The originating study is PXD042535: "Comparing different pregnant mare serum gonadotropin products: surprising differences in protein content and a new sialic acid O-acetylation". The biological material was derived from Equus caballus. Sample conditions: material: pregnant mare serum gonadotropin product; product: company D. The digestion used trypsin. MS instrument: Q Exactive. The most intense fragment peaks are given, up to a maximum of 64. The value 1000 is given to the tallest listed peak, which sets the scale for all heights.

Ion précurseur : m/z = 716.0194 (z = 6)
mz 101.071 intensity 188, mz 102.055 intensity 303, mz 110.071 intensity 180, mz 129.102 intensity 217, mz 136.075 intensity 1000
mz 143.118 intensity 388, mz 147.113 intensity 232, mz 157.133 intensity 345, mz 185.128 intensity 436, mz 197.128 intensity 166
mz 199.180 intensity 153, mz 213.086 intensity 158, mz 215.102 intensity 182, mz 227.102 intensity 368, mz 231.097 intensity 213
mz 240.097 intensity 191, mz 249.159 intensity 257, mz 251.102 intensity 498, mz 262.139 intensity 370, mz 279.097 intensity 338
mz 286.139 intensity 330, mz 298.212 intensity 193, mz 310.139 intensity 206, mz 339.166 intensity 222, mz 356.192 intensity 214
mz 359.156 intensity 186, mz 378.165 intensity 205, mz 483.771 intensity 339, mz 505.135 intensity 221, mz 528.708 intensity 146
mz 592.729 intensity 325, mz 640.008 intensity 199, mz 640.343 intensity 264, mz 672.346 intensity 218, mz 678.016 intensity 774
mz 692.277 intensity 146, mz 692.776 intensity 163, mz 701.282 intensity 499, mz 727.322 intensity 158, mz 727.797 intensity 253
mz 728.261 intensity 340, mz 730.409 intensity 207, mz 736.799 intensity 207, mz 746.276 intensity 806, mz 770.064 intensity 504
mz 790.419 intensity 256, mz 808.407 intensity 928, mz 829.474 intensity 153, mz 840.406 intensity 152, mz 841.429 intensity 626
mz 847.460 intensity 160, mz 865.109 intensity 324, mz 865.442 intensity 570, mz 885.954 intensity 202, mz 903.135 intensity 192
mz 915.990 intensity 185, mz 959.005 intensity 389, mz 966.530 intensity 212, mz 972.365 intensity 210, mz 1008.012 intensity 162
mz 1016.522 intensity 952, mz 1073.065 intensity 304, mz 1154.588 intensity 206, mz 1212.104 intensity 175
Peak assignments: {"101.071": "a1", "102.055": "imm(E)", "110.071": "imm(H)", "129.102": "y1-18", "136.075": "imm(Y)", "147.113": "y1", "157.133": "int AL-28", "185.128": "int AL", "213.086": "int DP", "215.102": "int VD", "227.102": "int PE", "231.097": "int ET", "251.102": "int DY-28", "262.139": "y2", "279.097": "int DY", "286.139": "int AVD", "298.212": "int ALL", "339.166": "b3-17", "356.192": "b3", "359.156": "int TEQ", "378.165": "int VDY", "483.771": "y8^2", "505.135": "int NC[Carbamidomethyl]DD", "678.016": "y17^3", "728.261": "b6-18", "730.409": "y6", "746.276": "b6", "770.064": "y19^3", "790.419": "y13^2", "808.407": "y20^3", "829.474": "y7", "841.429": "y21^3", "865.109": "y22^3", "865.442": "y22^3+i", "959.005": "y16^2", "966.530": "y8", "972.365": "b8", "1008.012": "y17-17^2", "1016.522": "y17^2", "1073.065": "y18^2", "1154.588": "y19^2", "1212.104": "y20^2"}
Peptide: QLNC[Carbamidomethyl]DDPETEQAALLAVDYIN[Deamidated]SHIHQGYKHVLNQIDK
P(correct): 0.85
Modifications: carbamidomethylation on C4 and deamidation on N21 | Elemental formula: C186H288N52O63S | Explained intensity: 76% | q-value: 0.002